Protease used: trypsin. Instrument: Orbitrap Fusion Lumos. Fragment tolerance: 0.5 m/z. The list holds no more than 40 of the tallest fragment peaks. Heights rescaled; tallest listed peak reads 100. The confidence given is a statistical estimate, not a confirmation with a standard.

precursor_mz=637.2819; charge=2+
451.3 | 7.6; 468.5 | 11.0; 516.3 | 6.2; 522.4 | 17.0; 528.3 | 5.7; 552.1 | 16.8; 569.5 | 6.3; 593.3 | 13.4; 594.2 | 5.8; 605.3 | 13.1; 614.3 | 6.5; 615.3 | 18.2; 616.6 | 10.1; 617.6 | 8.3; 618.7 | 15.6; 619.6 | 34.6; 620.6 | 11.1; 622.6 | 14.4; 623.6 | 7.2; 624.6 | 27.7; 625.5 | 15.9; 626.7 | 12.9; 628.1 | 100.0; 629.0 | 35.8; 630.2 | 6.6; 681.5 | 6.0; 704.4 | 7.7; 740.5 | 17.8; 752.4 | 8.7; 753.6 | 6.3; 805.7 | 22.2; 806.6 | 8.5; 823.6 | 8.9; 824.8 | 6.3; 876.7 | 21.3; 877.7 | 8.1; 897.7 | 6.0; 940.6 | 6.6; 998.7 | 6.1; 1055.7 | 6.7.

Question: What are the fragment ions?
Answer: {"prec-H2O^2": 628.1, "y6": 740.5, "y4": 522.4, "y5": 593.3, "b8": 823.6, "b7": 752.4, "y3": 451.3, "y9": 1055.7, "y8": 940.6, "b5-H2O": 516.3, "b6": 681.5, "y5 13C": 594.2, "y9^2": 528.3}

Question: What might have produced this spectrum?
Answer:
1. AFDSLM(+15.99)AAM(+15.99)ER, 0.99

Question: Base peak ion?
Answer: m/z 628.1 is identified as prec-H2O^2, representing the whole peptide after loss of water.

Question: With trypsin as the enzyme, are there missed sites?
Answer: Missed cleavages: none.